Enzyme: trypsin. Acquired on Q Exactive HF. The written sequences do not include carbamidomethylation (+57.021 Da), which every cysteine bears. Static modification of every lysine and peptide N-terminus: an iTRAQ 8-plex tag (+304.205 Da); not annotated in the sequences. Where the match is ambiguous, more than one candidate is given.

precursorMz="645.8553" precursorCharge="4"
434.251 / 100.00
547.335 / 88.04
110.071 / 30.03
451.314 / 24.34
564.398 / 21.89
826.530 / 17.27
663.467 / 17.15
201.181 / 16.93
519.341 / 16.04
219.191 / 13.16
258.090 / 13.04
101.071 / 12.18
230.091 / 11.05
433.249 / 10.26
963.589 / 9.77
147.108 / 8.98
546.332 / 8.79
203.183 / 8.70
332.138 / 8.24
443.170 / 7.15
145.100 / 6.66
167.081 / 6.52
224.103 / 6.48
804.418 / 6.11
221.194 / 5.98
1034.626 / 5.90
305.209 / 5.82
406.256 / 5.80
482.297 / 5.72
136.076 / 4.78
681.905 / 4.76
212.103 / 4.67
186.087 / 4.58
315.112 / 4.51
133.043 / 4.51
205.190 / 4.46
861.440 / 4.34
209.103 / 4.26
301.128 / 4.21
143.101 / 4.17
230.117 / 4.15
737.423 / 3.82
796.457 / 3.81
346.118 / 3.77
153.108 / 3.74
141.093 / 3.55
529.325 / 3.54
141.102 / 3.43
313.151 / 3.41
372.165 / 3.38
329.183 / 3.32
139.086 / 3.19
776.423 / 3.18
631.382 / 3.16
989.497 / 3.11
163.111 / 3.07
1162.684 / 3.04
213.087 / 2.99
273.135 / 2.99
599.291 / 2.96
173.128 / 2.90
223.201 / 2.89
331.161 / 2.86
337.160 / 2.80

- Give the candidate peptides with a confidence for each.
  1. ELPCGQTQTVQAHYVLK (confidence 0.99)

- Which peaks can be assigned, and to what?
  101.071 [Q immonium]; 110.071 [H immonium]; 133.043 [C(cam) immonium]; 136.076 [Y immonium]; 186.087 [int GQ]; 209.103 [int AH]; 258.090 [int PC]; 273.135 [int HY-CO]; 301.128 [int HY]; 305.209 [cleaved tag]; 313.151 [int TQT-H2O]; 315.112 [int PCG]; 329.183 [int QTV]; 331.161 [int TQT]; 337.160 [int QAH]; 346.118 [int CGQ]; 372.165 [int AHY]; 406.256 [a1]; 434.251 [b1]; 443.170 [int PCGQ]; 451.314 [y1]; 482.297 [y5(2+)]; 519.341 [a2]; 529.325 [b2-H2O]; 547.335 [b2]; 564.398 [y2]; 631.382 [y8(2+)]; 663.467 [y3]; 681.905 [y9(2+)]; 737.423 [y10-NH3(2+)]; 776.423 [a4]; 796.457 [y11(2+)]; 804.418 [b4]; 826.530 [y4]; 861.440 [b5]; 963.589 [y5]; 989.497 [b6]; 1034.626 [y6]; 1162.684 [y7]

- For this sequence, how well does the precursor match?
  Error in ppm: -2.7 (calculated m/z 645.8571).

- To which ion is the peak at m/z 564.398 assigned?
  The peak at m/z 564.398 is the ion y2, which here means the last 2 residues (LK), charge 1+.

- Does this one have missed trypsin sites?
  None.

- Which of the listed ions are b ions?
  b1, b2, b4, b5 and b6.